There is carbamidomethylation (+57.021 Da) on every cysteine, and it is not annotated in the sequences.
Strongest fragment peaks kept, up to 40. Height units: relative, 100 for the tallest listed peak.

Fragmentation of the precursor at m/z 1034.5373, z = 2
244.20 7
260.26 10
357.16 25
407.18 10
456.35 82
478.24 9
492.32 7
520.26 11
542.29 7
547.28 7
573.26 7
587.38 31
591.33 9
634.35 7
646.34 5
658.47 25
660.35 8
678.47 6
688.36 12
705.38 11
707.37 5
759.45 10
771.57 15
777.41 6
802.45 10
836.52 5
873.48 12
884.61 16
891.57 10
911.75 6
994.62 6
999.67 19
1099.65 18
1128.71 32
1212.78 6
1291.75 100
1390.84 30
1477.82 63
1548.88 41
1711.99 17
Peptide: LDQYASVYEDLLAMPVLK
P(correct): 0.99
Chemical formula: C95H150N20O29S
Theoretical neutral mass: 2067.0598 Da
Explained intensity: 80%
Bonds covered: 13 of 17
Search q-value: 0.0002
Fragment annotation:
244.20 7 n/a
260.26 10 y2
357.16 25 b3
407.18 10 n/a
456.35 82 y4
478.24 9 n/a
492.32 7 a4
520.26 11 b4
542.29 7 n/a
547.28 7 n/a
573.26 7 b5-H2O
587.38 31 y5
591.33 9 b5
634.35 7 n/a
646.34 5 y11²⁺
658.47 25 y6
660.35 8 b6-H2O
678.47 6 b6
688.36 12 n/a
705.38 11 n/a
707.37 5 n/a
759.45 10 b7-H2O
771.57 15 y7
777.41 6 b7
802.45 10 n/a
836.52 5 n/a
873.48 12 n/a
884.61 16 y8
891.57 10 n/a
911.75 6 y16-H2O²⁺
994.62 6 n/a
999.67 19 y9
1099.65 18 n/a
1128.71 32 y10
1212.78 6 n/a
1291.75 100 y11
1390.84 30 y12
1477.82 63 y13
1548.88 41 y14
1711.99 17 y15

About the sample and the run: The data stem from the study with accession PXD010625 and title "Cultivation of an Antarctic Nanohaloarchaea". Sample conditions: run type: fraction series; organism: Candidatus Nanohaloarchaeum antarcticus with Halorubrum lacusprofundi (enrichment co-culture); material: cells (whole cell protein extract); extract: SDS-PAGE gel slice, in-gel trypsin digest; fraction: gel slice 52-95 kDa. Enzymatic digestion was performed using trypsin. The instrument was Orbitrap Fusion Lumos. MS2 resolution: low (0.5 m/z tolerance).